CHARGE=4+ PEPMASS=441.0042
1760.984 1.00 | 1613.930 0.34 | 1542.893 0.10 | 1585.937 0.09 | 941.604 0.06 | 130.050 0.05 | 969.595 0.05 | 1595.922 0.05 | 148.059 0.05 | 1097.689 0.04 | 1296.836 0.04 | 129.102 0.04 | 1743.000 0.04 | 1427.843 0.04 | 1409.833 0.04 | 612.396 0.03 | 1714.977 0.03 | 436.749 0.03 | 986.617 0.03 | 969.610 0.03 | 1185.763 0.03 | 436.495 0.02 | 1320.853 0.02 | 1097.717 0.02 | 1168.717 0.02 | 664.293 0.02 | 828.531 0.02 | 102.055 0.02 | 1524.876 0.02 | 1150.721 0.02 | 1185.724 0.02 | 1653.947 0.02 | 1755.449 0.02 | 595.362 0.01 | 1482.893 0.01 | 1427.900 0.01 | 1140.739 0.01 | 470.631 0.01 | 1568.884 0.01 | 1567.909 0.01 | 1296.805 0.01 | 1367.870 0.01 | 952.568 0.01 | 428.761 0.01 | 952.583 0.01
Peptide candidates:
1. VSRLRMLLKAKMDAE, 0.99
Modified residues: none | Elemental formula: C75H137N23O21S2 | Precursor mass error: +4.3 ppm | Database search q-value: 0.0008 | From protein: Nucleobindin-1 (NUCB1, Q02818) | Protein positions: 108-122 | Measured neutral mass: 1759.988 Da | Order taken from the database: V1-R5, M6-L7
Peak identities:
102.06  immonium E
130.05  y1-H2O
148.06  y1
428.76  b7^2
436.50  p-H2O^4
436.75  p-NH3^4
595.36  b5-NH3
612.40  b5
664.29  y6
941.60  a8
952.58  b8-NH3
969.61  b8
1097.69  b9
1140.74  a10
1150.72  b10-H2O
1168.72  b10
1296.84  b11
1409.83  b12-H2O
1427.84  b12
1524.88  b13-H2O
1542.89  b13
1585.94  a14
1595.92  b14-H2O
1613.93  b14
1760.98  p

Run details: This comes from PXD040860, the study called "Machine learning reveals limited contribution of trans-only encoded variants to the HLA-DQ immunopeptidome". This sample is of Homo sapiens origin. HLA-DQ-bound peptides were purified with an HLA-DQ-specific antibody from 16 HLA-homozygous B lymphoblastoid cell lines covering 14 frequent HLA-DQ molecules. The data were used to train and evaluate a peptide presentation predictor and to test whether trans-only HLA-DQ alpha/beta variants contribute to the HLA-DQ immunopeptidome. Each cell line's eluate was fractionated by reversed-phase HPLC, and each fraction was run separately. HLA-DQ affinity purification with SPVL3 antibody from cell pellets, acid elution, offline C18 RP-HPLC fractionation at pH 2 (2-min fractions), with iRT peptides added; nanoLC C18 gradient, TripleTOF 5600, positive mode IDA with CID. The sample: run type: fraction series; strain: IHW09061; material: HLA-homozygous B lymphoblastoid cells; medium: RPMI with 15% fetal bovine serum and sodium pyruvate; extract: HLA-DQ-bound peptides (SPVL3 antibody affinity eluate); fraction: RP-HPLC fraction 22. Digestion enzyme: none used. MS/MS acquired on TripleTOF 5600.